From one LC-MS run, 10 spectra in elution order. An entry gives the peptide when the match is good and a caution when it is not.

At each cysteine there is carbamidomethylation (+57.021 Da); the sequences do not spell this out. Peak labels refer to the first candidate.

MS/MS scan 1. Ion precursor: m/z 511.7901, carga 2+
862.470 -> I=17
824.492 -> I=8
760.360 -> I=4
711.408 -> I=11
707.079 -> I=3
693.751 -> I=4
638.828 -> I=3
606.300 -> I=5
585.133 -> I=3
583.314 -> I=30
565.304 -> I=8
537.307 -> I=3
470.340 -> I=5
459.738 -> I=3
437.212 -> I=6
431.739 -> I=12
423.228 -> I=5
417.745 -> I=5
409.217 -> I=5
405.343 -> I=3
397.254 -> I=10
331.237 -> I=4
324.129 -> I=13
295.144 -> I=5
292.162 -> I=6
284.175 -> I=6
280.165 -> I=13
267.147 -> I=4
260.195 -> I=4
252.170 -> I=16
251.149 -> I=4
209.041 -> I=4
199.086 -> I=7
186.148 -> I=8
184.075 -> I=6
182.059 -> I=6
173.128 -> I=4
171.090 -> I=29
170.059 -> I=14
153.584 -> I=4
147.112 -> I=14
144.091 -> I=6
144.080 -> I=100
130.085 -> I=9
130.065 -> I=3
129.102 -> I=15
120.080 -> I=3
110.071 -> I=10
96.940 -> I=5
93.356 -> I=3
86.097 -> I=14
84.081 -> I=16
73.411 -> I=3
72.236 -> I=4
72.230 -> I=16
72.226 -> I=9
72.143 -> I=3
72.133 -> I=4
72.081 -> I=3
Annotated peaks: nothing assigned
Assignment: no peptide assigned
Measured neutral mass: 1021.566 Da

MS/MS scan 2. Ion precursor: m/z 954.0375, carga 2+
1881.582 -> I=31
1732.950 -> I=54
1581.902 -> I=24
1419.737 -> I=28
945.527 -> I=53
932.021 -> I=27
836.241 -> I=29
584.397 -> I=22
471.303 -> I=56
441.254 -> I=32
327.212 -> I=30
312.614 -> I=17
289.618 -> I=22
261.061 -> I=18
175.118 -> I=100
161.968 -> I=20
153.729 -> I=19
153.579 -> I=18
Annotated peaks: nothing assigned
Assignment: not identified
Measured neutral mass: 1906.060 Da

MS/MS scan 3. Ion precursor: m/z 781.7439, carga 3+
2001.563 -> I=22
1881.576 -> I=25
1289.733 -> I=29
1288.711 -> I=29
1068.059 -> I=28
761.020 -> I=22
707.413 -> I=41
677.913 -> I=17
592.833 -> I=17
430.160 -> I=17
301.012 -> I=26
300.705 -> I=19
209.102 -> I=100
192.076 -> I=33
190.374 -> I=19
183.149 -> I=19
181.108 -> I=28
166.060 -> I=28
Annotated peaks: nothing assigned
Assignment: unassigned
Measured neutral mass: 2342.210 Da

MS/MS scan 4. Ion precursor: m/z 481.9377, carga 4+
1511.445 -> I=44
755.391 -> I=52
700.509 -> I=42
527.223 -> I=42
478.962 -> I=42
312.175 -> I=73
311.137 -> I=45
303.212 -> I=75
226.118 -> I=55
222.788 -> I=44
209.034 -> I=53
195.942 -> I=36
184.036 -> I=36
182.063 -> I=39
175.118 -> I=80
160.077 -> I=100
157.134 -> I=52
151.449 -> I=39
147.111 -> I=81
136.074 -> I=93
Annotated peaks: nothing assigned
Assignment: no peptide assigned
Measured neutral mass: 1923.722 Da

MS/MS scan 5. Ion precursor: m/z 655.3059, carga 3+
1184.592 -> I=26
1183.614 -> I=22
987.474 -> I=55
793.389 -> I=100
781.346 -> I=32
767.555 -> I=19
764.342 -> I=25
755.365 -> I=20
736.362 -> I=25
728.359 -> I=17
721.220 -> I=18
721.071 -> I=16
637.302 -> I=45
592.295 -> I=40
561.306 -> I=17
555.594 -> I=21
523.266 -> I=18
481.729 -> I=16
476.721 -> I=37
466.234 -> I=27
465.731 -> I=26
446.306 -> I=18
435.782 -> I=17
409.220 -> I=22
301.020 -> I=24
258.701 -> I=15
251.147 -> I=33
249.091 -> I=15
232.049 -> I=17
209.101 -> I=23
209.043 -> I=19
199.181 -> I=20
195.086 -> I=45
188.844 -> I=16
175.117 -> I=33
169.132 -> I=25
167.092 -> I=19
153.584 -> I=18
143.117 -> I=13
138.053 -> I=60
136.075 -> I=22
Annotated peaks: nothing assigned
Assignment: no peptide assigned
Measured neutral mass: 1962.896 Da

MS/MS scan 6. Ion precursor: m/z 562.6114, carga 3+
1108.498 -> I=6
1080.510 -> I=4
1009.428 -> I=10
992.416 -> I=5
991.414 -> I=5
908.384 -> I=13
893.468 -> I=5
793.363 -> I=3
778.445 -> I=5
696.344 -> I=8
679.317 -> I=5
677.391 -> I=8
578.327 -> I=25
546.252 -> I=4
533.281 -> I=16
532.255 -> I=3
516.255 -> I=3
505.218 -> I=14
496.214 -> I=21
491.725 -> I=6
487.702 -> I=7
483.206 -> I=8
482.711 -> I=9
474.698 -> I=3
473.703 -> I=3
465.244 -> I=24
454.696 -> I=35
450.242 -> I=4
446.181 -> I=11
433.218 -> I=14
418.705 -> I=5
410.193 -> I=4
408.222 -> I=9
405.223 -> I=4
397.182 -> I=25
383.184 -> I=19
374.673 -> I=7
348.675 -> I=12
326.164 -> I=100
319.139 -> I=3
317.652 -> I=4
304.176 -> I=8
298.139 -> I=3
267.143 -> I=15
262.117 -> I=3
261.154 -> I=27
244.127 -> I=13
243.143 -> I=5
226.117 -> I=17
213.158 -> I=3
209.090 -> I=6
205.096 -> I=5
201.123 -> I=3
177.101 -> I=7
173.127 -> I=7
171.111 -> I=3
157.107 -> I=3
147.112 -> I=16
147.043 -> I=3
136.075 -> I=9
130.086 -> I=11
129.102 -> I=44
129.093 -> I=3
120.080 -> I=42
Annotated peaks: nothing assigned
Assignment: no reliable match
Measured neutral mass: 1684.812 Da

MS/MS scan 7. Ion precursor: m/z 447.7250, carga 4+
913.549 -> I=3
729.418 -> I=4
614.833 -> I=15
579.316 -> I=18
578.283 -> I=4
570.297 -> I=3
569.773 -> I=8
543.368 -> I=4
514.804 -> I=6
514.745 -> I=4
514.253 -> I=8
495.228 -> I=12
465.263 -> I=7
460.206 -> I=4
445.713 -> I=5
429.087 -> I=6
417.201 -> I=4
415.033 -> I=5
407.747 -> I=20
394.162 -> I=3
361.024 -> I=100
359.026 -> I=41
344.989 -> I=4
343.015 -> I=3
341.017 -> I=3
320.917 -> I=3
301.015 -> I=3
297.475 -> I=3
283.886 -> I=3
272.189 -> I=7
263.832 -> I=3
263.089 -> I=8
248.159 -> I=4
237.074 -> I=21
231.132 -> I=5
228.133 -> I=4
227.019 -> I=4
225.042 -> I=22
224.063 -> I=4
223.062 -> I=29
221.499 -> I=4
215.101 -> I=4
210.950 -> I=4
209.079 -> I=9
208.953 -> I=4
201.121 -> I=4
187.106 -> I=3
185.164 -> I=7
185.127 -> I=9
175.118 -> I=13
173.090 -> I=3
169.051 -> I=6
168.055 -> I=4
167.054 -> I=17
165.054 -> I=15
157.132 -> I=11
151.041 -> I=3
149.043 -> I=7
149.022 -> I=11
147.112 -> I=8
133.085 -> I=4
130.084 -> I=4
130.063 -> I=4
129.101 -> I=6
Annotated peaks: nothing assigned
Assignment: no confident match
Measured neutral mass: 1786.871 Da

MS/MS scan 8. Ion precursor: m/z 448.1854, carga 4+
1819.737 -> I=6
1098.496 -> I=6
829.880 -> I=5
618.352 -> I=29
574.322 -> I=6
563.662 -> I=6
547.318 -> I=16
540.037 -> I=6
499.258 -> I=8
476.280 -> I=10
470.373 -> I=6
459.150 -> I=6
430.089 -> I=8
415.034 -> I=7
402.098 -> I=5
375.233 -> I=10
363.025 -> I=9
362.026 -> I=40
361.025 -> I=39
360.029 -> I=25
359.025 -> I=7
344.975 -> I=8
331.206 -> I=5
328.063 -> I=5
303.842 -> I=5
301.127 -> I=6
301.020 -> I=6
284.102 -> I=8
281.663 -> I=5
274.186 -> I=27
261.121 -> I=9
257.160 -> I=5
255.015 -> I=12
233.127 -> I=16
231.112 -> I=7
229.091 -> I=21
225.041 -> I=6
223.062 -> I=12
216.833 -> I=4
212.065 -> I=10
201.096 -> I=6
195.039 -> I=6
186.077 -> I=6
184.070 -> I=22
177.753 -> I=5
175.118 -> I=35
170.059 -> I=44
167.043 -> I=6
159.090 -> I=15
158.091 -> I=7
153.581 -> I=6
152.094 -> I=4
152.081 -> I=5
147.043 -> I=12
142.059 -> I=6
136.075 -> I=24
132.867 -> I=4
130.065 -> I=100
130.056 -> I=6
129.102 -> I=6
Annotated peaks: nothing assigned
Assignment: no reliable match
Measured neutral mass: 1788.712 Da

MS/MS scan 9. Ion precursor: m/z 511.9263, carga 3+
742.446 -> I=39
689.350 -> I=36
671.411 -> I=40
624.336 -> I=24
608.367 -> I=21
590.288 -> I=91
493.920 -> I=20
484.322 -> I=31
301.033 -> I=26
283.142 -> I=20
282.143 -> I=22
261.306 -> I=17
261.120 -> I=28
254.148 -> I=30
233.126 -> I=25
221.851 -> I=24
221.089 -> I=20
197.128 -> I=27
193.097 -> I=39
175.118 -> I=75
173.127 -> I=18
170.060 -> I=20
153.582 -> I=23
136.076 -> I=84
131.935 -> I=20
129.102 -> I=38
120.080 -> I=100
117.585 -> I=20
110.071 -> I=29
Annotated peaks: nothing assigned
Assignment: none found
Measured neutral mass: 1532.757 Da

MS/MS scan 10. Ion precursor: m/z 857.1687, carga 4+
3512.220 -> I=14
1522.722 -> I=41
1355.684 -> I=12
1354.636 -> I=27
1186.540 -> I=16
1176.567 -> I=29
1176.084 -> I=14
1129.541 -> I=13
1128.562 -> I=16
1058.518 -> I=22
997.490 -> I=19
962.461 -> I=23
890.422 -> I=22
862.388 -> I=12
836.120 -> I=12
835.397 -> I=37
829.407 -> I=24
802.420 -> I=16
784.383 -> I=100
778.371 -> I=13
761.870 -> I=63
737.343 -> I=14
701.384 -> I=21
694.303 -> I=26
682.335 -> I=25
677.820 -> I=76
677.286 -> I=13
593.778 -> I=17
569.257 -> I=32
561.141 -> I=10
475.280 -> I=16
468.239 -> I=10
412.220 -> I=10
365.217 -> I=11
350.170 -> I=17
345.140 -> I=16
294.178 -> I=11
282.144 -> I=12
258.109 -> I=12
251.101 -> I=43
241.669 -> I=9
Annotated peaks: nothing assigned
Assignment: no peptide assigned
Measured neutral mass: 3424.646 Da

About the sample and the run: Sampled organism(s): Nitrospira moscoviensis. Protein cleavage by trypsin. The experiment used Q Exactive as its mass spectrometer.